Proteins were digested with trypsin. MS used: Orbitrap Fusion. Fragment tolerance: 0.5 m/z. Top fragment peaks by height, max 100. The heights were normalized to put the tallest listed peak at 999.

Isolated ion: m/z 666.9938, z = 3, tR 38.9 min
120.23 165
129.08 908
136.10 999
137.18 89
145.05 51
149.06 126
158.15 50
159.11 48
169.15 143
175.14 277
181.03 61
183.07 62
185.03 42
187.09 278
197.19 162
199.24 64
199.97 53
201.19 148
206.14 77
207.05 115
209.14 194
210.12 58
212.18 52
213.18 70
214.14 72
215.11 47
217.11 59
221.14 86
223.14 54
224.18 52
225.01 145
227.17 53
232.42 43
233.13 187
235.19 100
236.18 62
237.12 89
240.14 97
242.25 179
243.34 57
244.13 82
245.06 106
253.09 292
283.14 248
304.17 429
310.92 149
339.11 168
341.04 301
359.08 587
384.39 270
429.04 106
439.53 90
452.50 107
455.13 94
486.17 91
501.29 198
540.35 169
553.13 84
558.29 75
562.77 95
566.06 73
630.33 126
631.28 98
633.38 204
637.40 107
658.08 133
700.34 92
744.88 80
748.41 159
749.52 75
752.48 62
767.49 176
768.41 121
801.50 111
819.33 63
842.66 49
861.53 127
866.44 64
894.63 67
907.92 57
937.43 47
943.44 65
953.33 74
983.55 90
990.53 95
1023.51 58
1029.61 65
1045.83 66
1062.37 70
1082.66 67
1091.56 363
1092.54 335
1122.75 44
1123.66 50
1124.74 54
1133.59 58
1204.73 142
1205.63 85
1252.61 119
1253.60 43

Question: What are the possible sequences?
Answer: FYAEHVEADAVHEQVVR - 0.99

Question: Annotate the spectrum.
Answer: 136.10: Y immonium | 158.15: y1-NH3 | 175.14: y1 | 187.09: y3++ | 283.14: a2 | 384.39: y6++ | 501.29: y4 | 562.77: y10++ | 630.33: y5 | 744.88: y13++ | 767.49: y6 | 866.44: y7 | 937.43: y8 | 1062.37: b9 | 1123.66: y10 | 1133.59: b10 | 1252.61: y11 | 1253.60: y11 M+1

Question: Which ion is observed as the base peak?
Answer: m/z 136.10: Y immonium, the immonium ion of tyrosine.

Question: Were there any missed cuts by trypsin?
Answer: It has none.